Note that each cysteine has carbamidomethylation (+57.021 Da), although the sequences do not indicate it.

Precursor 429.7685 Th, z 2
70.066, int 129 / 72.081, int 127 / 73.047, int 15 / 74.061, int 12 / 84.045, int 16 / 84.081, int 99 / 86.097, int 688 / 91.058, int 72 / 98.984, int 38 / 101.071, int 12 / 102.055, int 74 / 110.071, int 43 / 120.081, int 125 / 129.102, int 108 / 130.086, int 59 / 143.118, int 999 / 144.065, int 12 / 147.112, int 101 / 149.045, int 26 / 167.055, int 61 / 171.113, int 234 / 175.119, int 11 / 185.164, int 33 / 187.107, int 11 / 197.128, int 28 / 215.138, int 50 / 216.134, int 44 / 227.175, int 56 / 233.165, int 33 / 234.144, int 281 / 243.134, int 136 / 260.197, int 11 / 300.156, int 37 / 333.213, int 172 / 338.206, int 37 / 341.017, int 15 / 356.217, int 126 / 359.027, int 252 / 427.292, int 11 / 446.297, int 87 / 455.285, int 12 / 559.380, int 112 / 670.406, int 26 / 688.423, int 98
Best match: GLELLVSK
Confidence: confident
Mods: none; Elemental formula: C39H71N9O12; Precursor mass error: +0.3 ppm; Bonds covered: 6 of 7; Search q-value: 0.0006; Source protein: Uncharacterized protein (DPMN_159604, A0A9D4IQV8); Residues: 400-407; Taxon: Dreissena polymorpha; Precursor neutral mass: 857.522 Da
Peak assignments: 72.08 Imm-V, 84.05 Imm-E-H2O, 84.08 Imm-K-NH3, 86.10 Imm-L/I, 102.06 Imm-E, 129.10 y1-H2O, 130.09 y1-NH3, 143.12 a2, 147.11 y1, 171.11 b2, 187.11 internal VS, 215.14 y4-NH3++, 216.13 y2-H2O, 227.18 internal LL, 234.14 y2, 243.13 internal LE, 300.16 b3, 333.21 y3, 338.21 internal LEL-H2O, 356.22 internal LEL, 446.30 y4, 455.29 internal ELLV, 559.38 y5, 670.41 y6-H2O, 688.42 y6

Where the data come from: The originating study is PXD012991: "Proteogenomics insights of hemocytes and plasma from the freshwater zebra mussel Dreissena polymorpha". Source organism: Dreissena polymorpha. Protease for the digest: trypsin. Acquired on Q Exactive.